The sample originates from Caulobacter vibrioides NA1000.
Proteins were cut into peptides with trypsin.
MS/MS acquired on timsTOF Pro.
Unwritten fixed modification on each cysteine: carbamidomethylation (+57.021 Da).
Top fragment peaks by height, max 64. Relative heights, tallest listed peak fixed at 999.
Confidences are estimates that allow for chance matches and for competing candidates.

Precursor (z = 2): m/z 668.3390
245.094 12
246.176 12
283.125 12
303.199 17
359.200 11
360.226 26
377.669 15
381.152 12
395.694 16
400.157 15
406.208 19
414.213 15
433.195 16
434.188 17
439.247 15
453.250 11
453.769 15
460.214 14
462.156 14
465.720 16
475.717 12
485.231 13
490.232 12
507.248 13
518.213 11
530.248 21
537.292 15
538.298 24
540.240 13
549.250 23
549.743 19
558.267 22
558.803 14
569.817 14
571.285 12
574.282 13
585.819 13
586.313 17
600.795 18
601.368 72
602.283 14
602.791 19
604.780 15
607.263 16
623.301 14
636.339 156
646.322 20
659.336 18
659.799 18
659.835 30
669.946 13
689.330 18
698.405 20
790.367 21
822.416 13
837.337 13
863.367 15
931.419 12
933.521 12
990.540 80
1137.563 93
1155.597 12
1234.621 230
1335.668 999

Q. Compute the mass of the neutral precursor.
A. 1334.663 Da. Working: subtract the proton mass 1.00728 from the m/z, then multiply by 2.

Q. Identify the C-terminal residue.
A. K (lysine).

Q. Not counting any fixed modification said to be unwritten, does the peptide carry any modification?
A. Yes, report oxidation on M3.

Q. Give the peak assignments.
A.
m/z 246.176: y2
m/z 303.199: y3
m/z 360.226: y4
m/z 601.368: y7
m/z 933.521: y10
m/z 990.540: y11
m/z 1137.563: y12
m/z 1234.621: y13
m/z 607.263: b6
m/z 863.367: b9
m/z 636.339: prec-CH4SO++
m/z 659.336: prec-H2O++
m/z 659.835: prec-NH3++
m/z 1335.668: prec

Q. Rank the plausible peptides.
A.
1. TPM(ox)GGFQGALGGVK	0.99

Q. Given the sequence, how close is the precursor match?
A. The theoretical m/z is 668.3399, which gives an error of -1.4 ppm.

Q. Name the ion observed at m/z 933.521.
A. The ion y10 gives the peak at m/z 933.521; it corresponds to the last 10 residues (GFQGALGGVK), charge 1+.

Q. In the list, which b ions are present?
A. b6 and b9.

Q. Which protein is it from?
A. Acetyl-CoA acetyltransferase (CCNA_00938, A0A0H3C4Z7), residues 15 to 28.